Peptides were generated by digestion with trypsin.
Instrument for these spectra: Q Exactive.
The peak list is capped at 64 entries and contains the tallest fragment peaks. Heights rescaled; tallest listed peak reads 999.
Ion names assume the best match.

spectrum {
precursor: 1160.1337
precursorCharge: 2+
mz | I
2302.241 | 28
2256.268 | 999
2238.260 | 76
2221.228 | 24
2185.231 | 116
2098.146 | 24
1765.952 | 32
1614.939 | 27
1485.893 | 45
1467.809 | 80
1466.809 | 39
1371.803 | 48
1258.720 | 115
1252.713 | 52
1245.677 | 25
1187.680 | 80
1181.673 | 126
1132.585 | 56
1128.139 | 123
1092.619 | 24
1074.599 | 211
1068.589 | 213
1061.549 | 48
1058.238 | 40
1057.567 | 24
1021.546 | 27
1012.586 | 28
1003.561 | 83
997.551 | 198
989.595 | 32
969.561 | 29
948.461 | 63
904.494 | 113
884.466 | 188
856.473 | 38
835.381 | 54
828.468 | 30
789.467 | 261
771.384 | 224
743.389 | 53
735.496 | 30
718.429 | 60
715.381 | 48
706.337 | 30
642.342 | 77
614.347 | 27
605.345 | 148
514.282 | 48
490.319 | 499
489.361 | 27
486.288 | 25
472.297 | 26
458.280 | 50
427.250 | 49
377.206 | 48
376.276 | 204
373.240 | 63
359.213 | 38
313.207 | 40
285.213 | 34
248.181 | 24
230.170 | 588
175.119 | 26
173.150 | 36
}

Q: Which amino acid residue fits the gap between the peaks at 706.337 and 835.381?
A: Delta = 129.044; match: glutamate (E) (residue mass 129.043).

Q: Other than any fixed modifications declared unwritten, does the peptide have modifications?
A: Yes, report a TMT 6/10/11-plex tag on the N-terminus, oxidation on M1 and a TMT 6/10/11-plex tag on K17.

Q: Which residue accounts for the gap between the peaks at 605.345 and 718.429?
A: Gap of 113.084 observed, consistent with residue mass 113.084 for leucine or isoleucine (L/I).

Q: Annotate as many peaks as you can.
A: y(1) (376.276), y(2) (490.319), y(3) (605.345), y(4) (718.429), y(5) (789.467), y(6) (904.494), y(7) (1003.561), y(8) (1074.599), y(9) (1187.680), y(10) (1258.720), y(11) (1371.803), b(1) (377.206), b(4) (706.337), b(5) (835.381), b(6) (948.461), b(7) (1061.549), b(8) (1132.585), b(9) (1245.677), y(8)-NH3 (1057.567), b(2)-CH4SO (427.250), b(3)-CH4SO (514.282), b(4)-CH4SO (642.342), b(5)-CH4SO (771.384), b(6)-CH4SO (884.466), b(7)-CH4SO (997.551), b(8)-CH4SO (1068.589), b(9)-CH4SO (1181.673), b(10)-CH4SO (1252.713), b(12)-CH4SO (1466.809), b(15)-CH4SO (1765.952), precursor-CH4SO++ (1128.139), whole tag (230.170)

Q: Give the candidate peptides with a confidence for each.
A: (tmt)-M(ox)NSQELLAIAVDAIDNK(tmt)
Confidence: almost certain

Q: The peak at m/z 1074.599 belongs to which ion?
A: The ion y(8) accounts for m/z 1074.599: the last 8 residues (AVDAIDNK), charge 1+.

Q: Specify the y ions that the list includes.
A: y1, y2, y3, y4, y5, y6, y7, y8, y9, y10 and y11.